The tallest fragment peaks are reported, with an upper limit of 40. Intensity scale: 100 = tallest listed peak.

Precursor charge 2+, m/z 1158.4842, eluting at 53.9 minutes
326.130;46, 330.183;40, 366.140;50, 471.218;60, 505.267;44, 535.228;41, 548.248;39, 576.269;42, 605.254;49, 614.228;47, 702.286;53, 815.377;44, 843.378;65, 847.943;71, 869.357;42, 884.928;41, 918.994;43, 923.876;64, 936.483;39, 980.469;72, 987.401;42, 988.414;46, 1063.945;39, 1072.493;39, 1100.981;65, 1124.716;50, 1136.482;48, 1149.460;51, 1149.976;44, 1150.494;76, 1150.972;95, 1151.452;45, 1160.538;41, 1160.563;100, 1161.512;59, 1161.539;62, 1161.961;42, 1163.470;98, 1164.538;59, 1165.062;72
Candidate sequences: {"DNLQC[+57.0215]AIC[+57.0215]MDDFKENDEAK": 0.90}
Mods: carbamidomethylation on C5 and carbamidomethylation on C8; Molecular formula: C93H146N26O37S3; Monoisotopic mass: 2314.9504 Da; Precursor error: +1.5 ppm; Intensity explained: 28%; Bond coverage: 8 of 18; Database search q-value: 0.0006; Precursor neutral mass: 2314.954 Da; Residues whose order the peaks leave open: N2-L3, C5-A6, C8-D10, F12-E14, N15-K19
What each peak is:
* 576.269 = y5
* 980.469 = y8 +FKE
* 548.248 = y9^2+ +D
* 987.401 = y16^2+
* 1100.981 = y18^2+ +NL
* 471.218 = b4
* 702.286 = b6 +C[+57.0215]A
* 815.377 = b7 +I
* 326.130 = b3-NH3
* 614.228 = b5-NH3
* 1149.460 = p-H2O^2+
* 1149.976 = p-NH3^2+

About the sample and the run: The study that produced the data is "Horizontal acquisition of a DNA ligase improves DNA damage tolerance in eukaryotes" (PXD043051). The biological source of the sample is Adineta vaga. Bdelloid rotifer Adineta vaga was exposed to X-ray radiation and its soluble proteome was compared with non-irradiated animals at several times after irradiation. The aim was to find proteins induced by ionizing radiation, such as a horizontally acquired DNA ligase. Recorded for this sample: material: whole animal soluble protein extract. The protease here was trypsin. Source instrument: timsTOF Pro.